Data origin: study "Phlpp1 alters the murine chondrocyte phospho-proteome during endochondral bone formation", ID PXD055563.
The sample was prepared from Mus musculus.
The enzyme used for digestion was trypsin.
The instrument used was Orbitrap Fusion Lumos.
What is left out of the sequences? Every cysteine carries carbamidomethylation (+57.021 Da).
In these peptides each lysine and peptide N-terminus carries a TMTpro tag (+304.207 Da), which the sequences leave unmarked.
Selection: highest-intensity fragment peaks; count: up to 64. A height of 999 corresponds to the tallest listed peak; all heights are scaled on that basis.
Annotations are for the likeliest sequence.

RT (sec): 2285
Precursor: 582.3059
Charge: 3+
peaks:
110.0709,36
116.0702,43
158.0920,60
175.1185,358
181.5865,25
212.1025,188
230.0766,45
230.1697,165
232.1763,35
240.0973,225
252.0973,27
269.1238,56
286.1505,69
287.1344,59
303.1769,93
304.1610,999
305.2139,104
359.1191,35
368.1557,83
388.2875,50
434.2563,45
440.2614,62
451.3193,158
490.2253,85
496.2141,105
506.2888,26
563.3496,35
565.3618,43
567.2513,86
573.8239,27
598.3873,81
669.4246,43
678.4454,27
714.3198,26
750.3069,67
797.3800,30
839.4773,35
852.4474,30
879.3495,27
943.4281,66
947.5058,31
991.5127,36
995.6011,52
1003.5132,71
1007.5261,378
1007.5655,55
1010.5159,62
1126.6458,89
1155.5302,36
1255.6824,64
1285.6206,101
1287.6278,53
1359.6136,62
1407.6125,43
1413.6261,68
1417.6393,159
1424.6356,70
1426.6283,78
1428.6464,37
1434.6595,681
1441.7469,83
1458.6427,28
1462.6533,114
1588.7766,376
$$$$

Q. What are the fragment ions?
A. 304.1610 y2+, 175.1185 y1+, 305.2139 intact tag, 1126.6458 b4+, 490.2253 y4+, 1441.7469 b7+, 286.1505 y2-H2O+, 750.3069 y6+, 1255.6824 b5+, 158.0920 y1-NH3+, 287.1344 y2-NH3+, 995.6011 b3+, 434.2563 b1+, 879.3495 y7+

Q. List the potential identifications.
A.
  EKEMEADER	confident

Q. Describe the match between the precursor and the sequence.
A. From the calculated m/z, 582.3059, an error of 0.0 ppm follows.

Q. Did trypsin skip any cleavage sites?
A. After K2; 1 in total.